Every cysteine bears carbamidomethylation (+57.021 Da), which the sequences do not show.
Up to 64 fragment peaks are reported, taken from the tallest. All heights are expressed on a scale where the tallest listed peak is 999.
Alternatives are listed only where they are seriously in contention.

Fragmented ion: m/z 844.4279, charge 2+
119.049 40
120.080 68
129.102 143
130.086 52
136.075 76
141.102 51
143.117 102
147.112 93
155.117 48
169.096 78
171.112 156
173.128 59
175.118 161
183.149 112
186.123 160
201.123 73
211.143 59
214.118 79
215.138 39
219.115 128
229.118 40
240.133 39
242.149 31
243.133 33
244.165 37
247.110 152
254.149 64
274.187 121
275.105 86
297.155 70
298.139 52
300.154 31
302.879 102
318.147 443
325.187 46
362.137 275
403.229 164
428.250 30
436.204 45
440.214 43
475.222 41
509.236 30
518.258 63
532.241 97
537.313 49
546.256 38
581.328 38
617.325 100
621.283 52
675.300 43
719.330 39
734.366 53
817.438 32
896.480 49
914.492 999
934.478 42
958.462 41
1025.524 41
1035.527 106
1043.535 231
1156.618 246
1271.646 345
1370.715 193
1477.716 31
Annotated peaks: 914.492: y8; 318.147: b3; 1271.646: y11; 362.137: internal M(ox)VD; 1156.618: y10; 1043.535: y9; 1370.715: y12; 403.229: y3; 175.118: y1; 171.112: b2; 247.110: internal VM(ox); 219.115: internal VM(ox)-28; 274.187: y2; 143.117: a2; 617.325: y5; 532.241: b5; 201.123: internal TV; 254.149: b3-64; 518.258: y4; 173.128: internal TV-28; 896.480: y8-18; 1025.524: y9-18; 475.222: internal M(ox)VDL; 229.118: internal DL; 215.138: internal LE-28; 581.328: b6-64; 243.133: internal LE; 817.438: y7
Leading candidate: AVM(ox)VDLEPTVVDEVR
Assignment confidence: 0.99
Modifications: oxidation on M3
Theoretical neutral mass: 1686.8498 Da
Matched intensity: 67%
Backbone bonds with an ion: 12 of 14
From protein: Tubulin alpha-8 chain (Tuba8, Q9JJZ2)
Location: 65-79
Species: Mus musculus
Measured neutral mass: 1686.841 Da
Order not fixed by the main ion series: A1-V2, T9-V10

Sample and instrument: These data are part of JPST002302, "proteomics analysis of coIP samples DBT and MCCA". The sample was sourced from Mus musculus. Sample details: genotype: wild type; treatment: anti-MCCA antibody pull-down. Protein cleavage by trypsin. MS2 spectra: HCD, acquired on Q Exactive.